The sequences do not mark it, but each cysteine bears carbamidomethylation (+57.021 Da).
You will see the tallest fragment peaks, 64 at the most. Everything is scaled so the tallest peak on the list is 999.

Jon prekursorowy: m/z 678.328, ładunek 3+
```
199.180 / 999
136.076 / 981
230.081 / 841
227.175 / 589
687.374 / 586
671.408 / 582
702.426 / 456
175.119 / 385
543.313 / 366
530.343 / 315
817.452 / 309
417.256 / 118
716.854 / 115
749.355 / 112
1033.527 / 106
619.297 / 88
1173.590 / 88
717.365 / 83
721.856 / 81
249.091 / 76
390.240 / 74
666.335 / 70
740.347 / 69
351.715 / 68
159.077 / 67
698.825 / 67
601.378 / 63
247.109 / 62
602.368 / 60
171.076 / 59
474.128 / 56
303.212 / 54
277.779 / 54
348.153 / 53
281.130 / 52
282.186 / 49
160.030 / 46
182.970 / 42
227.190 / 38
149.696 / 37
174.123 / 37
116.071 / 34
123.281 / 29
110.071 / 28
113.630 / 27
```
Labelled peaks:
175.119 → y1 +R
303.212 → y2 +K
417.256 → y3 +N
530.343 → y4 +L
601.378 → y5 +A
702.426 → y6 +T
351.715 → y6(2+)
817.452 → y7 +D
1033.527 → y9 +SE
619.297 → y11(2+) +GM[+15.9949]
227.175 → b2 +LL
390.240 → b3 +Y
1173.590 → y11-CH4SO
740.347 → y14-NH3(2+)
199.180 → a2
159.077 → TG internal
249.091 → M[+15.9949]T internal
136.076 → immonium Y
Leading candidate: LLYM[+15.9949]TGTGM[+15.9949]SEDTALNKR
Match probability: 0.99
Could also be: none found
Modified residues: oxidation on M4 and oxidation on M9 | Formula: C84H141N23O31S2 | Calculated monoisotopic mass: 2031.9605 Da | Cleavages seen: 11 of 17 | Precursor neutral mass: 2031.962 Da | Residues the ladder does not order: M4-T7, G8-M9, S10-E11

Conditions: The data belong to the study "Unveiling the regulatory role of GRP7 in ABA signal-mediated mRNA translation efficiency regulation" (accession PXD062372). The sample originates from Arabidopsis thaliana. Anti-FLAG immunoprecipitation from three-day-old seedlings; elution in SDS buffer, Coomassie gel, in-gel DTT reduction, iodoacetamide alkylation, trypsin digestion, acetonitrile peptide extraction; nanoLC-MS/MS on Q Exactive. Sample details: material: seedlings, 3 days old; strain: Col-0; genotype: wild type (no FLAG tag); extract: anti-FLAG immunoprecipitate; method: in-gel digest, nanoLC-MS/MS Q Exactive. The protease used was trypsin. Peptides were fragmented with HCD.